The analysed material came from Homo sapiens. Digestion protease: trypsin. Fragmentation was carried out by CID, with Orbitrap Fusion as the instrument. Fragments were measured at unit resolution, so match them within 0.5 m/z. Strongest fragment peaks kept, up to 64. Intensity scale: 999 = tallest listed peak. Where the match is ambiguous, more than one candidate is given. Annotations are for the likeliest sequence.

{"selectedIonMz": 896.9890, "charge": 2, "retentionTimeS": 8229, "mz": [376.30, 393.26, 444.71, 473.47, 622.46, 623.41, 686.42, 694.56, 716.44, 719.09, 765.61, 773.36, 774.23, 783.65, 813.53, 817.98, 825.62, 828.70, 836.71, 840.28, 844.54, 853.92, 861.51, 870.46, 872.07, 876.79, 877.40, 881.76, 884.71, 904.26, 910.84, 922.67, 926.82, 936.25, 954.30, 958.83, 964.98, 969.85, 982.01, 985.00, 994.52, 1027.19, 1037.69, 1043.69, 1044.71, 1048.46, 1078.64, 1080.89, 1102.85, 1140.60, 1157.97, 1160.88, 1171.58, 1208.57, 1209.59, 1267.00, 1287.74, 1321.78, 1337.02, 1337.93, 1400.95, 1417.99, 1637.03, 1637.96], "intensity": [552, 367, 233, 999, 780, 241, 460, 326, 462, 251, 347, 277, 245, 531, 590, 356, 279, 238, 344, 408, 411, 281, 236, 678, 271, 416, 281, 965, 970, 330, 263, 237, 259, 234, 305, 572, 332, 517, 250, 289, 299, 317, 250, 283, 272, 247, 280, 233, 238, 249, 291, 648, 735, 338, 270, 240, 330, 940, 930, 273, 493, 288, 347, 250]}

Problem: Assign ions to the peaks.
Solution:
* 376.30 = y1
* 622.46 = y3
* 1140.60 = y8
* 1287.74 = y9
* 1400.95 = y10
* 393.26 = b1
* 813.53 = b4
* 1171.58 = b8
* 623.41 = y3+i

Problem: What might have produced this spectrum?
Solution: (+229.16)-YIFC(+57.02)VSGDFVK(+229.16) (confidence 99%)

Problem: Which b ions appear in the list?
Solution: b1, b4 and b8.

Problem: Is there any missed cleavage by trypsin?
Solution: No, none.

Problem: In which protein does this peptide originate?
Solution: WD repeat-containing protein 75 (WDR75, Q8IWA0), residues 30 to 40.